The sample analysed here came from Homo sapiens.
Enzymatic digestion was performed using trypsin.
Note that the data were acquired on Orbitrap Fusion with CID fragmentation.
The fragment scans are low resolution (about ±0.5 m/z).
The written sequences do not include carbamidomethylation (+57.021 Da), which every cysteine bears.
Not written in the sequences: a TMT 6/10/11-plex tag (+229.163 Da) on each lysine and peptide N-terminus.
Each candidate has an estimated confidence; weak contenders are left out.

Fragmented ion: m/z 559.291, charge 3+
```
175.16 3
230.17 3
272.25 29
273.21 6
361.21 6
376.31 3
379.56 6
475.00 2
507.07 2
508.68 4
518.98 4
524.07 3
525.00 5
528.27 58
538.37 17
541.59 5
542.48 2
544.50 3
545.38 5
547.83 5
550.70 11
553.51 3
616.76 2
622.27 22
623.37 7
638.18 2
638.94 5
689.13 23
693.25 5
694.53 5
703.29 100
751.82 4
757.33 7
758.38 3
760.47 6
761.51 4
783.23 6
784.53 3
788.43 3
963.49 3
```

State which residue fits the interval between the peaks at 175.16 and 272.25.
A gap of 97.09 fits proline (P), residue mass 97.05.

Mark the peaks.
y1 at 175.16 | y2 at 272.25 | y6 at 757.33 | y9++ at 528.27 | b3 at 622.27 | b4 at 693.25 | b10++ at 703.29 | b3 M+1 at 623.37 | y6 M+1 at 758.38

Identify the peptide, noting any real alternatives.
NYDAPETVREPR - secure, 99%

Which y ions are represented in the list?
y1, y2, y6 and y9.